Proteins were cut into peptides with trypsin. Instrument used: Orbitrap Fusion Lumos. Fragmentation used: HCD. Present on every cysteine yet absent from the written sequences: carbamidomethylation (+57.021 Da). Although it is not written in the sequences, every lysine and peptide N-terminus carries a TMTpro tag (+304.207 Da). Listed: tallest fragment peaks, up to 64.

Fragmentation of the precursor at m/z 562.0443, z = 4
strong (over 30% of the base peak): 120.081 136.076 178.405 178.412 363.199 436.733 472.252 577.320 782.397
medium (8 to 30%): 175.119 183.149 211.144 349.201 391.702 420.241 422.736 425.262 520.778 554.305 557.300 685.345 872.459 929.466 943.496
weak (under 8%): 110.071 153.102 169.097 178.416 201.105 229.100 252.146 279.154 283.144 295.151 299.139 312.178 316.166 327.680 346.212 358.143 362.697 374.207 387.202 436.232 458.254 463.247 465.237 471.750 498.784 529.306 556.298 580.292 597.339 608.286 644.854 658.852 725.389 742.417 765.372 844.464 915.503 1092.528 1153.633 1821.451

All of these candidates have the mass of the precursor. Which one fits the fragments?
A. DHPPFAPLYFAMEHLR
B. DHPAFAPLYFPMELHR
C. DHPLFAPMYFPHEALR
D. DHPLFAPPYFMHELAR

Option B. Compare the matched b and y ions: 8 for A, 24 for B, 5 for C and 5 for D.

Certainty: almost certain, 99%
Fragment assignments: H immonium (110.071) | F immonium (120.081) | Y immonium (136.076) | int PA (169.097) | y1 (175.119) | int PL-CO (183.149) | int PM-CO (201.105) | int PL (211.144) | int PM (229.100) | b2++ (279.154) | y2-NH3 (295.151) | y2 (312.178) | int PAF (316.166) | b3++ (327.680) | int PME (358.143) | b4++ (363.199) | int PLY (374.207) | int PAFA (387.202) | y6++ (391.702) | b1 (420.241) | y3 (425.262) | b5++ (436.733) | b6-H2O++ (463.247) | y7++ (465.237) | b6++ (472.252) | b7++ (520.778) | a2 (529.306) | y4 (554.305) | b2 (557.300) | b8++ (577.320) | int PAFAPL (597.339) | int PMELH (608.286) | b9++ (658.852) | y5 (685.345) | b4 (725.389) | y6-NH3 (765.372) | y6 (782.397) | a5 (844.464) | b5 (872.459) | a6 (915.503) | y7 (929.466) | b6 (943.496) | y8 (1092.528) | b8 (1153.633)